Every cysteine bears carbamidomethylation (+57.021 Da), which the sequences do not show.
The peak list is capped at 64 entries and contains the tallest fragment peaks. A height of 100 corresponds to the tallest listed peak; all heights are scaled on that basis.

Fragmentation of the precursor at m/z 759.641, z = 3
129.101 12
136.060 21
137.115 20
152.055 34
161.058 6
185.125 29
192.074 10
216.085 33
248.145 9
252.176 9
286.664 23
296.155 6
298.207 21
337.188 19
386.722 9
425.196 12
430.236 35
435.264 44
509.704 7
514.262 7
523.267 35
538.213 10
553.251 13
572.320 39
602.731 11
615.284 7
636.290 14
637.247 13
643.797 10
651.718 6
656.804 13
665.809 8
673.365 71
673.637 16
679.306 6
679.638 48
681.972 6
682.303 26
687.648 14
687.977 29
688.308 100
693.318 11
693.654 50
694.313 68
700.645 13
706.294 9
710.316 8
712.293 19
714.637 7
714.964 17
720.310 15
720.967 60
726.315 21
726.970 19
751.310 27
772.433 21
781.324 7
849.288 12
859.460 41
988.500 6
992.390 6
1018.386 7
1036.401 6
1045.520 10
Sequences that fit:
  R[+10.0083]EEQT[+79.9663]DTS[+79.9663]DGESVTHHIR[+10.0083]	0.85
  R[+10.0083]EEQT[+79.9663]DT[+79.9663]SDGESVTHHIR[+10.0083]	0.10
The fragments leave the site open.
PTMs: a heavy SILAC label on R1, phosphorylation on T5, phosphorylation on S8 and a heavy SILAC label on R18; Backbone bonds with an ion: 13 of 17; Taxon: Homo sapiens; Neutral mass: 2275.901 Da; Residues the ladder does not order: R1-E2, T5-D6, T7-D9
Matched peaks (best match): y1 at 185.125; y2 at 298.207; y3 at 435.264; y4 at 572.320; y4++ at 286.664; y5 at 673.365; y5++ at 337.188; y6 at 772.433; y6++ at 386.722; y7 at 859.460; y7++ at 430.236; y8 at 988.500; y9 at 1045.520; y9++ at 523.267; b2 at 296.155; b3 at 425.196; b4 at 553.251; b6 at 849.288; y9-H2O++ at 514.262; y11-H3PO4++ at 615.284; y12-H3PO4++ at 665.809; y12-NH3++ at 706.294; b5-H3PO4 at 636.290; b6-H3PO4 at 751.310; prec-H3PO4+++ at 726.970

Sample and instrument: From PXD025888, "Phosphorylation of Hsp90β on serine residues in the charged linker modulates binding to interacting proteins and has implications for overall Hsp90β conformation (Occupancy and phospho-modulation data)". The sample was prepared from Homo sapiens. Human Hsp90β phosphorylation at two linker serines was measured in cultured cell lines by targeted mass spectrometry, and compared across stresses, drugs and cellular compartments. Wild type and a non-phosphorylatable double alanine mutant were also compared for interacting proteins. These spectra were measured on Orbitrap Fusion.